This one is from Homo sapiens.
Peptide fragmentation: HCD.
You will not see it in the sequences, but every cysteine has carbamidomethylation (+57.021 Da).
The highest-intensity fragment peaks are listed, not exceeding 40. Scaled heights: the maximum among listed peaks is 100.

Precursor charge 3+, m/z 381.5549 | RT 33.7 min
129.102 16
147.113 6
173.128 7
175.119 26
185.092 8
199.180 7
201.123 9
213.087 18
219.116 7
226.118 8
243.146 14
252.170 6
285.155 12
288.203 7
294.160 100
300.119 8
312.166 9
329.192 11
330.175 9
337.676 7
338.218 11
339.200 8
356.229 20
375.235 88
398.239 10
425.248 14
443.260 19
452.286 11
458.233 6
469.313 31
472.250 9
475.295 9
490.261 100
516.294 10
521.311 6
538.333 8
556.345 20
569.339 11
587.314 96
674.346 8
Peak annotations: internal LS-CO at 173.128, y1 at 175.119, internal SP at 185.092, internal LS at 201.123, internal PD at 213.087, b2-NH3 at 226.118, b2 at 243.146, y5-H2O^2 at 285.155, y2 at 288.203, y5^2 at 294.160, internal SPD at 300.119, y6^2 at 337.676, b3-H2O at 338.218, b3-NH3 at 339.200, b3 at 356.229, y3 at 375.235, b4-NH3 at 452.286, b4 at 469.313, y4-H2O at 472.250, y4 at 490.261, b5-H2O at 538.333, b5 at 556.345, y5 at 587.314, y6 at 674.346
Ranked matches:
* (carb)-AKLLSPDSIR 99%
Modified residues: carbamylation on the N-terminus
Chemical formula: C49H87N15O16
Calculated mass: 1141.6455 Da
Precursor error: -2.3 ppm
Explained intensity: 80%
Protein: Thioredoxin domain-containing protein 3 (NME8, Q8N427)
Protein's organism: Homo sapiens
Measured neutral mass: 1141.643 Da
Residues whose order the peaks leave open: A1-K2